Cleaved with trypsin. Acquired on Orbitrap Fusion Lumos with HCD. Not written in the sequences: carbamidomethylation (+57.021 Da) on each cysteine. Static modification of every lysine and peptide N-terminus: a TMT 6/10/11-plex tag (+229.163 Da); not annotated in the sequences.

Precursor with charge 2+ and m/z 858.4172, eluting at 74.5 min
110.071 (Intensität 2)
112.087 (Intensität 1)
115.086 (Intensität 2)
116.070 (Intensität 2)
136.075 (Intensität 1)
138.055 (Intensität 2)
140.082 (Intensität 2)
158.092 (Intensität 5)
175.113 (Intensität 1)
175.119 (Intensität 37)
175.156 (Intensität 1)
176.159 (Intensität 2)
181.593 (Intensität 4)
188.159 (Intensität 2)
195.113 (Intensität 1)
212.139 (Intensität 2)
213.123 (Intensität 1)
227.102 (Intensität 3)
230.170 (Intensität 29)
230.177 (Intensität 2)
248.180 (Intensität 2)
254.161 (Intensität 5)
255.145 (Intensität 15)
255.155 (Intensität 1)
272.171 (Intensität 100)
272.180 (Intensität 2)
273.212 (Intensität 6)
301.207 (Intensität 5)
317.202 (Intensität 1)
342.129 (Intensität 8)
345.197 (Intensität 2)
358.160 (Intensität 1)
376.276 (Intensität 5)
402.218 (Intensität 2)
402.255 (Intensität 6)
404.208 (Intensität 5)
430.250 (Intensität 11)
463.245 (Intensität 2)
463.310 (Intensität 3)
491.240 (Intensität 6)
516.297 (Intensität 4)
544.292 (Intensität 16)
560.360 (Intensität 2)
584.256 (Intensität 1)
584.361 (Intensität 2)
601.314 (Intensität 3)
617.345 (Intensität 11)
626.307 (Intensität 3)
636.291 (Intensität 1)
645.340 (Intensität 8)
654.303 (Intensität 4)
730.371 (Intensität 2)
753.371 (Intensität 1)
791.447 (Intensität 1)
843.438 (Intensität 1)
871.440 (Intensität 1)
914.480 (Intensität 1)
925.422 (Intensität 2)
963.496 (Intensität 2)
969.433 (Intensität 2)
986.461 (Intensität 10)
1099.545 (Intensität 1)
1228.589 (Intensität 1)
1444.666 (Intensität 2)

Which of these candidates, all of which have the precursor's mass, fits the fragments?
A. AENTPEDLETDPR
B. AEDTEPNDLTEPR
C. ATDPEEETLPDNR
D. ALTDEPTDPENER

A, namely AENTPEDLETDPR. b and y ions matched in the spectrum: 12 for A, 7 for B, 3 for C and 2 for D.

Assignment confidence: confident, 99%
Explained peaks: 175.119 y1 | 272.171 y2 | 730.371 y6 | 301.207 b1 | 430.250 b2 | 544.292 b3 | 645.340 b4 | 871.440 b6 | 986.461 b7 | 1099.545 b8 | 1228.589 b9 | 1444.666 b11 | 158.092 y1-NH3 | 254.161 y2-H2O | 255.145 y2-NH3 | 969.433 b7-NH3 | 273.212 a1 | 402.255 a2 | 516.297 a3 | 617.345 a4 | 843.438 a6 | 227.102 PE internal | 342.129 PED internal | 358.160 EDL internal | 584.256 PEDLE internal | 112.087 immonium R-NH3 | 230.170 tag ion